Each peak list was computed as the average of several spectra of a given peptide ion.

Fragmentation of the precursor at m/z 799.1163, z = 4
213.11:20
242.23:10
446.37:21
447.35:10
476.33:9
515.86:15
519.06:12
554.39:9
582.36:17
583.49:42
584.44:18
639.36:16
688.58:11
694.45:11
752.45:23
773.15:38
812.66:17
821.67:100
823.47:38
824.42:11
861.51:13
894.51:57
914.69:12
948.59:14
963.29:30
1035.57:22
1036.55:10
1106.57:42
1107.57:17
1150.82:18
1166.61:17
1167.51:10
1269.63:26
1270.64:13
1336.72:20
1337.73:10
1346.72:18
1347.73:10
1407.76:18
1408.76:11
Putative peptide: DEAEHGLAAPDYPWPHAGIMSSYDHASIR
How sure: 99%
PTMs: none | Formula: C141H201N39O45S | Calculated mass: 3192.4359 Da
Matched peaks:
213.11:20 ?
242.23:10 ?
446.37:21 y4
447.35:10 ?
476.33:9 ?
515.86:15 y14 3+
519.06:12 ?
554.39:9 ?
582.36:17 b5
583.49:42 y5
584.44:18 y5 13C
639.36:16 b6
688.58:11 ?
694.45:11 ?
752.45:23 b7
773.15:38 y14 2+
812.66:17 y15-H2O 2+
821.67:100 y15 2+
823.47:38 b8
824.42:11 b8 13C
861.51:13 y7
894.51:57 b9
914.69:12 y16 2+
948.59:14 y8
963.29:30 y17 2+
1035.57:22 y9
1036.55:10 y9 13C
1106.57:42 b11
1107.57:17 b11 13C
1150.82:18 y20 2+
1166.61:17 y10
1167.51:10 y10 13C
1269.63:26 b12
1270.64:13 b12 13C
1336.72:20 y12
1337.73:10 y12 13C
1346.72:18 ?
1347.73:10 ?
1407.76:18 y13
1408.76:11 y13 13C

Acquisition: The sample was prepared from Zea mays. MS/MS fragmentation: HCD. Fragment masses are of low resolution, good to about 0.5 m/z.